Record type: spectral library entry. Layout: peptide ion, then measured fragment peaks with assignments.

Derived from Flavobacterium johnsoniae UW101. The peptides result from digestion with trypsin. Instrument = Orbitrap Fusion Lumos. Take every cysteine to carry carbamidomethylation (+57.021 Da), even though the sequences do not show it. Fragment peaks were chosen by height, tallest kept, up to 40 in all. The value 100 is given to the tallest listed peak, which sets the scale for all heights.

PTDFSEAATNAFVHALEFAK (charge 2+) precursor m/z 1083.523
171.112 31 a2+
175.118 38
199.107 15 b2+
200.138 18 y2-H2O+
228.133 25
296.123 24 b3-H2O+
314.134 100 b3+
318.177 39 int(AFV)
337.526 16
346.174 16
365.217 22 y3+
385.168 18
412.058 15
433.206 41 a4+
445.245 18
459.256 16
461.201 20 b4+
494.261 20 y4+
548.355 55
678.377 35 y6+
715.396 65
750.410 70
768.397 18
812.400 19
814.461 19
815.436 55 y7+
819.342 22 b8+
909.126 15
1122.570 27
1236.614 45
1307.649 99
1347.697 36 y12+
1401.694 19 y13-NH3+
1406.722 26
1418.730 19 y13+
1489.758 25 y14+
1490.769 28 y14+ 13C
1491.750 17
1507.764 75
1606.833 24
P(correct): 99%